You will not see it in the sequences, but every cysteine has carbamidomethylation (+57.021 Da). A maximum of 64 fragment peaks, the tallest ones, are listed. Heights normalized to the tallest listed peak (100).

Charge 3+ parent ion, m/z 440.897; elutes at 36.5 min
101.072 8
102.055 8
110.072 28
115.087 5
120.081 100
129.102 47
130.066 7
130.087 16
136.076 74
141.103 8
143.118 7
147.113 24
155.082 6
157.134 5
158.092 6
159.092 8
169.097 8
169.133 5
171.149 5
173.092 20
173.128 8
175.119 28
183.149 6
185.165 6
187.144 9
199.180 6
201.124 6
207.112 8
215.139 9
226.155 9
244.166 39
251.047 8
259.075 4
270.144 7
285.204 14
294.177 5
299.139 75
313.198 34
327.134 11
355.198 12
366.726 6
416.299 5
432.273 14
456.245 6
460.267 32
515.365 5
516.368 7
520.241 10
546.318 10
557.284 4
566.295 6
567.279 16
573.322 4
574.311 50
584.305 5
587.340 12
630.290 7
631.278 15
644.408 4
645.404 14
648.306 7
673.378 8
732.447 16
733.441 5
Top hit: RGVFNVQM(ox)EPK
Probability correct: 99%
Formula: C57H93N17O17S
Matched intensity: 50%
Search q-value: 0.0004
Protein match: Eukaryotic translation initiation factor 2 subunit 1 (EIF2S1, P05198)
Precursor neutral mass: 1319.669 Da
Peak assignments:
101.072 8 immonium Q
102.055 8 immonium E
110.072 28 ?
115.087 5 ?
120.081 100 immonium F
129.102 47 y1-H2O
130.066 7 ?
130.087 16 y1-NH3
136.076 74 ?
141.103 8 ?
143.118 7 ?
147.113 24 y1
155.082 6 ?
157.134 5 ?
158.092 6 ?
159.092 8 ?
169.097 8 ?
169.133 5 ?
171.149 5 ?
173.092 20 ?
173.128 8 ?
175.119 28 ?
183.149 6 ?
185.165 6 ?
187.144 9 ?
199.180 6 ?
201.124 6 ?
207.112 8 ?
215.139 9 ?
226.155 9 y2-H2O
244.166 39 y2
251.047 8 ?
259.075 4 ?
270.144 7 ?
285.204 14 a3
294.177 5 ?
299.139 75 ?
313.198 34 b3
327.134 11 ?
355.198 12 y3-H2O
366.726 6 ?
416.299 5 ?
432.273 14 a4
456.245 6 y4-CH4SO
460.267 32 b4
515.365 5 ?
516.368 7 ?
520.241 10 y4
546.318 10 a5
557.284 4 b5-NH3
566.295 6 ?
567.279 16 ?
573.322 4 ?
574.311 50 b5
584.305 5 y5-CH4SO
587.340 12 ?
630.290 7 y5-H2O
631.278 15 y5-NH3
644.408 4 ?
645.404 14 ?
648.306 7 y5
673.378 8 b6
732.447 16 ?
733.441 5 ?

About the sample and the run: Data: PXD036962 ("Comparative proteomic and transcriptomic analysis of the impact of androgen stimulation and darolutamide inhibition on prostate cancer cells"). The specimen is from Homo sapiens. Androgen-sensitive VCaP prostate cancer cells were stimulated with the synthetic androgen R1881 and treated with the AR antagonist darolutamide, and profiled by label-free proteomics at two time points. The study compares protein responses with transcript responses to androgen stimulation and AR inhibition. Recorded for this sample: strain: VCaP; material: prostate cancer cell line. The digest was prepared with trypsin. Mass spectrometer Q Exactive Plus, fragmentation HCD.